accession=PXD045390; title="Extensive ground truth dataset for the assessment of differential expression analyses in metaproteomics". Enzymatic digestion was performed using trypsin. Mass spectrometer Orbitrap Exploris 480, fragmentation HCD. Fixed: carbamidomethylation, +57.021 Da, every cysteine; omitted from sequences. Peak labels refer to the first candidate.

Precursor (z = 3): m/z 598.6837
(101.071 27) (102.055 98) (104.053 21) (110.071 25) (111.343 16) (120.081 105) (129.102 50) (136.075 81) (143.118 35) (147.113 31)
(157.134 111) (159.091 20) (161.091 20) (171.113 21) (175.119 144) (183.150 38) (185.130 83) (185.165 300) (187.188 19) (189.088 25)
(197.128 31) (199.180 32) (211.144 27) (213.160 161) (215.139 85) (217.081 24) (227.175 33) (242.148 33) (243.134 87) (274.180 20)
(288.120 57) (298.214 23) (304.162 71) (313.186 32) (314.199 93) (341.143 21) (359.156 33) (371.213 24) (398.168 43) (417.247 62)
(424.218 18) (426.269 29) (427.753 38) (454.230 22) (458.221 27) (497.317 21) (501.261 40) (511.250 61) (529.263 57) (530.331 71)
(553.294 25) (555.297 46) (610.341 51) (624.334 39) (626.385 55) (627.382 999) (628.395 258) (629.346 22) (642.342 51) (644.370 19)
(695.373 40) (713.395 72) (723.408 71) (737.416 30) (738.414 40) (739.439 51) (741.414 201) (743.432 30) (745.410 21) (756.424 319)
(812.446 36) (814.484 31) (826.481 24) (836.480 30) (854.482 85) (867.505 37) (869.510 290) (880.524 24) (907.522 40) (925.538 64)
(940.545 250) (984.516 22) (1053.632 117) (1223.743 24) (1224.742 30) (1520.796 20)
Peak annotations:
175.119	y1
304.162	y2
417.247	y3
530.331	y4
627.382	y5
756.424	y6
869.510	y7
940.545	y8
1053.632	y9
1223.743	y11
213.160	b2
741.414	b8
925.538	b10
738.414	y6-H2O
553.294	b6-H2O
723.408	b8-H2O
836.480	b9-H2O
907.522	b10-H2O
185.165	a2
143.118	int. GI-CO
157.134	int. LA-CO
171.113	int. GI
183.150	int. PL-CO
185.130	int. LA
189.088	int. SE-CO
199.180	int. IL-CO
211.144	int. PL
215.139	int. LE-CO
217.081	int. SE
227.175	int. IL
242.148	int. AGI
243.134	int. LE
288.120	int. SEA
298.214	int. ILA
313.186	int. AAGI
359.156	int. SEAA
102.055	immonium E
1224.742	y11 13C
Match: LVSEAAGILALEPLLER (0.99)
Molecular formula: C81H140N20O25 | Share of listed intensity explained: 67% | Observed mass: 1793.029 Da | Order not shown by the fragments: L1-V2, S3-A6, G7-I8